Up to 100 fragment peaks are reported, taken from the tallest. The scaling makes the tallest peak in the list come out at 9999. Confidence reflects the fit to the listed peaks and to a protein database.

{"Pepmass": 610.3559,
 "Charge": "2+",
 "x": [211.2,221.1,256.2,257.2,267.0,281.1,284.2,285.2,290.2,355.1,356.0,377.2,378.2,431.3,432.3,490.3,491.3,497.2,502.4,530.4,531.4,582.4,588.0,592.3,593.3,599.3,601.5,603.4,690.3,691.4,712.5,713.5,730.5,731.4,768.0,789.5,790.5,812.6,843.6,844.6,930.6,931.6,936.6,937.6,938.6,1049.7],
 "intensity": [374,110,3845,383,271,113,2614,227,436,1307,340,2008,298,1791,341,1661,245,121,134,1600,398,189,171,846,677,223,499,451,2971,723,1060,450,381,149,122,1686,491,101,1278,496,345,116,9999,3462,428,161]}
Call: [+57.0215]-LIFVSILSDR
Estimated confidence: 85%
Competing matches: other - 15%
Mods: carbamidomethylation on the N-terminus
Chemical formula: C56H94N14O16
Share of listed intensity explained: 87%
From protein: Actin-like protein ARP9 (ARP9, Q05123)
Organism: Saccharomyces cerevisiae
Fragment ions:
- 256.2: a2
- 284.2: b2
- 290.2: y2
- 377.2: y3
- 378.2: y3 isotope
- 431.3: b3
- 432.3: b3 isotope
- 490.3: y4
- 491.3: y4 isotope
- 530.4: b4
- 531.4: b4 isotope
- 599.3: b5-18
- 601.5: parent-18^2+
- 603.4: y5
- 690.3: y6
- 691.4: y6 isotope
- 712.5: b6-18
- 713.5: b6-18 isotope
- 730.5: b6
- 731.4: b6 isotope
- 789.5: y7
- 790.5: y7 isotope
- 843.6: b7
- 844.6: b7 isotope
- 930.6: b8
- 931.6: b8 isotope
- 936.6: y8
- 937.6: y8 isotope

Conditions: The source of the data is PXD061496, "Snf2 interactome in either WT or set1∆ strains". Biological source: Saccharomyces cerevisiae. Experimental condition: material: Snf2-GFP affinity purification; extract: GFP nanobody pull-down, in-gel trypsin digest. Protein cleavage by trypsin. Note that the instrument was Orbitrap Fusion. Fragment tolerance: 0.5 m/z.